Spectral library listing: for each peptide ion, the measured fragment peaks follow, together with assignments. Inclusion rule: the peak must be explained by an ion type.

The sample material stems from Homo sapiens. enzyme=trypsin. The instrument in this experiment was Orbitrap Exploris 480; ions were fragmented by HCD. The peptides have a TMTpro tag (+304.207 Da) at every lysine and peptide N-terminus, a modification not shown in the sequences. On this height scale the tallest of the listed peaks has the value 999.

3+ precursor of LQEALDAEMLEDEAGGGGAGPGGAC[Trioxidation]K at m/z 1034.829
155.082 37 int GP
187.072 41 int DA
201.087 83 int EA
212.103 35 int GPG
217.137 46 int ML-CO
227.066 29 int ED-H2O
229.119 47 int LD
243.109 30 int AGGG
243.134 38 int LE
245.077 46 int ED
245.132 36 int ML
283.140 45 int GAGP
298.104 25 int DAE-H2O
300.156 44 int ALD
305.215 150 cleaved tag
316.114 79 int DAE
358.161 32 int LED
374.175 22 int EML
390.304 42 a1
418.299 147 b1
429.199 31 int EALD
451.320 999 y1
487.203 24 int LEDE
546.357 139 b2
584.305 39 y2-H2O
602.314 252 y2
647.405 30 a3
675.399 216 b3
746.437 305 b4
787.395 72 y5
859.522 185 b5
884.447 155 y6
941.467 92 y7
974.547 205 b6
1045.584 122 b7
1174.627 264 b8
1305.670 77 b9
1306.667 97 b9 isotope
Probability correct: 0.90

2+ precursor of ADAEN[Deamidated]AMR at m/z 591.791
112.087 107 Imm-R-NH3
157.109 36 y1-H2O
158.093 241 y1-NH3
175.090 92 int AM-CO
175.119 742 y1
203.085 39 int AM
289.133 95 y2-NH3
305.215 109 cleaved tag
306.160 66 y2
377.197 999 y3
474.214 40 y4-H2O
475.198 38 y4-NH3
491.278 108 b2
492.224 218 y4
621.263 34 y5
691.357 64 b4
692.304 194 y6
806.386 67 b5
Probability correct: 0.99

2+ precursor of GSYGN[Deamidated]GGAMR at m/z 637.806
112.087 45 Imm-R-NH3
136.076 61 Imm-Y
158.092 93 y1-NH3
175.119 325 y1
186.087 46 int GGA
289.133 116 y2-NH3
305.214 295 cleaved tag
362.236 174 b1
449.267 50 b2
474.213 41 y5-NH3
491.239 999 y5
589.241 33 y6-NH3
606.268 68 y6
612.330 37 b3
646.261 34 y7-NH3
784.378 64 b5
823.392 105 b6-H2O
841.402 74 b6
898.424 35 b7
Probability correct: 0.99

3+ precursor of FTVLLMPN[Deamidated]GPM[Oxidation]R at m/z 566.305
112.087 20 Imm-R-NH3
120.081 100 Imm-F
155.082 21 int GP
158.092 21 y1-NH3
175.119 99 y1
213.087 36 int PN[Deamidated]
270.109 24 int PN[Deamidated]G
305.214 58 cleaved tag
312.659 82 y6-CH4SO++
344.658 159 y6++
355.209 39 y3-CH4SO
412.230 832 y4-CH4SO
419.207 24 y3
424.288 50 a1
452.283 225 b1
476.228 267 y4
525.336 33 a2
527.257 363 y5-CH4SO
535.320 161 b2-H2O
553.330 505 b2
591.255 196 y5
624.310 583 y6-CH4SO
624.403 167 a3
634.388 165 b3-H2O
652.398 999 b3
688.308 192 y6
737.488 62 a4
755.351 30 y7-CH4SO
765.482 723 b4
868.436 25 y8-CH4SO
878.567 101 b5
Probability correct: 0.99